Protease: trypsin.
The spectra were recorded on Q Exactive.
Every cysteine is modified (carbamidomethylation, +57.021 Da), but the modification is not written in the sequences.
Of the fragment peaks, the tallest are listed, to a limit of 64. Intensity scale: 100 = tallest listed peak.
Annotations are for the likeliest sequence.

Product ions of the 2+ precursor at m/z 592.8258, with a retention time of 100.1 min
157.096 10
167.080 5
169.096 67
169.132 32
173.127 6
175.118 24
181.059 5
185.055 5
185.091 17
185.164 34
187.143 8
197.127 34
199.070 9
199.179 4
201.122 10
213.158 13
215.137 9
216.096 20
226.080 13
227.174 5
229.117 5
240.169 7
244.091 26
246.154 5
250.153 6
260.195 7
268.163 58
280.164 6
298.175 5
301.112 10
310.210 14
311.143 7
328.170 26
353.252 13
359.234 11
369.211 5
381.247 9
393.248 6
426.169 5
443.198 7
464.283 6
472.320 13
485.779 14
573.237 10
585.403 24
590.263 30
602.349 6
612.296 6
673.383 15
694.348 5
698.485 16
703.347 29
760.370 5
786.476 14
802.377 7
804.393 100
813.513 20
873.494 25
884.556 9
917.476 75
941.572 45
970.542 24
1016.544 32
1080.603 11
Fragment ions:
| m/z | ion |
|---|---|
| 175.118 | y1 |
| 328.170 | y2 |
| 443.198 | y3 |
| 590.263 | y4 |
| 703.347 | y5 |
| 804.393 | y6 |
| 917.476 | y7 |
| 1016.544 | y8 |
| 169.096 | b2 |
| 268.163 | b3 |
| 381.247 | b4 |
| 311.143 | y2-17 |
| 426.169 | y3-17 |
| 573.237 | y4-17 |
| 250.153 | b3-18 |
| 464.283 | b5-18 |
| 240.169 | a3 |
| 353.252 | a4 |
| 169.132 | int(PV-28) |
| 185.164 | int(VI-28) |
| 187.143 | int(IT-28) |
| 197.127 | int(PV) |
| 213.158 | int(VI) |
| 215.137 | int(IT) |
| 310.210 | int(PVI) |
Peptide call: APVITIFDH(ox)R 90%
Modifications: oxidation on H9; Chemical formula: C54H85N15O15; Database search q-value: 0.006